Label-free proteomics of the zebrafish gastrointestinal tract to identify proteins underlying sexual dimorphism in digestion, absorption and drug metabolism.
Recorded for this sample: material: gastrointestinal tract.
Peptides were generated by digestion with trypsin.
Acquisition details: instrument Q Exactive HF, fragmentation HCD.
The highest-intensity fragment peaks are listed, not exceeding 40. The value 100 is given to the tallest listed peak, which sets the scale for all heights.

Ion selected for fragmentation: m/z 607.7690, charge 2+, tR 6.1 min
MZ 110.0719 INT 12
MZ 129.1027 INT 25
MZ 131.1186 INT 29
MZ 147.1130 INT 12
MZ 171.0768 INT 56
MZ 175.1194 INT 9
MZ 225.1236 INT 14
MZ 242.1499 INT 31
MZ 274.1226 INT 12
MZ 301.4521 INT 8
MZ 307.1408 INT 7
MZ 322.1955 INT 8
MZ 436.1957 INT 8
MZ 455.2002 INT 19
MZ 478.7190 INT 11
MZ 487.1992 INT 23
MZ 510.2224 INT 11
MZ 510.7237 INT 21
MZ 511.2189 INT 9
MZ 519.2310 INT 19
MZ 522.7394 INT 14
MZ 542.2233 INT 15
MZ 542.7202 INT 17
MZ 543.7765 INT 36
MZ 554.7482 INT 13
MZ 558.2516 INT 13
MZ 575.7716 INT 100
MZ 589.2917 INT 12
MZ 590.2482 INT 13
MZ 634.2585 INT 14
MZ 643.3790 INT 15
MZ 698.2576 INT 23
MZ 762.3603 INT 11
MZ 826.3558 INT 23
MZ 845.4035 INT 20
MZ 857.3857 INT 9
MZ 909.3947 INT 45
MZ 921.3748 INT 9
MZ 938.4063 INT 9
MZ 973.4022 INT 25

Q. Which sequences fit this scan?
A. LQM[Oxidation]KDM[Oxidation]TC[Carbamidomethyl]R
How sure: confident, 99%

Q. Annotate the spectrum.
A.
175.1194,y1+
436.1957,y3+
698.2576,y5+
826.3558,y6+
487.1992,y7++
242.1499,b2+
519.2310,y4-CH4SO+
634.2585,y5-CH4SO+
762.3603,y6-CH4SO+
909.3947,y7-CH4SO+
455.2002,y7-CH4SO++
542.2233,y8-H2O++
542.7202,y8-NH3++
225.1236,b2-NH3+
575.7716,p-CH4SO++

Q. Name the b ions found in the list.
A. b2.

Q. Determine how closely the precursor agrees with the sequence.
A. With a calculated m/z of 607.7700, the error comes to -1.6 ppm.

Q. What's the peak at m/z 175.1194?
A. m/z 175.1194 is identified as y1+, representing the last residue (R), charge 1+.

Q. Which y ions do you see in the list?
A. y1, y3, y5, y6 and y7.